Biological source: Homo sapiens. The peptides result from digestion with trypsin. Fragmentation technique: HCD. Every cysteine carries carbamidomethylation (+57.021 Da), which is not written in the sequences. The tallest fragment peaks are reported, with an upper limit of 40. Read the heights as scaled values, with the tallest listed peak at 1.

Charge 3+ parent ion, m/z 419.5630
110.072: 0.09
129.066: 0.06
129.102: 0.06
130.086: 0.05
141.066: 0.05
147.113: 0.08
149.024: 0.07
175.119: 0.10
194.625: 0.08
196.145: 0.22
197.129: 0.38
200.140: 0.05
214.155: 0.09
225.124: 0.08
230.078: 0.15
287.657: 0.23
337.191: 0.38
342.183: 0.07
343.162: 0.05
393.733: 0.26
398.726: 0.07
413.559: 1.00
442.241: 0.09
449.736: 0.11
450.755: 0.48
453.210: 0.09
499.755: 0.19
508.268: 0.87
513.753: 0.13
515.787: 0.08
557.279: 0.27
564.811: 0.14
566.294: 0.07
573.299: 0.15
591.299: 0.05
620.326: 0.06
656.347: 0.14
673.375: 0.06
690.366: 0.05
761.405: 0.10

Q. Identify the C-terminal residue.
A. The residue is arginine (R).

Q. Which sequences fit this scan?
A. QLDNIVGERGR, secure

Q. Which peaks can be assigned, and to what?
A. 175.12 -> y1, 194.63 -> y3^2, 214.16 -> a2, 225.12 -> b2-17, 230.08 -> int. DN, 287.66 -> y5^2, 337.19 -> y6^2, 343.16 -> int. LDN, 393.73 -> y7^2, 413.56 -> prec-18^3, 442.24 -> y8-17^2, 450.76 -> y8^2, 453.21 -> b4-18, 499.76 -> y9-17^2, 508.27 -> y9^2, 557.28 -> y5-17, 564.81 -> y10^2, 566.29 -> b5-18, 656.35 -> y6-17, 673.38 -> y6

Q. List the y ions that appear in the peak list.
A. y1, y3, y5, y6, y7, y8, y9 and y10.

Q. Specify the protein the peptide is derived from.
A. Keratin, type II cytoskeletal 6B (KRT6B, P04259), residues 224 to 234.

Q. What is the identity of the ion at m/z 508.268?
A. m/z 508.268 = y9^2; the last 9 residues (DNIVGERGR), charge 2+.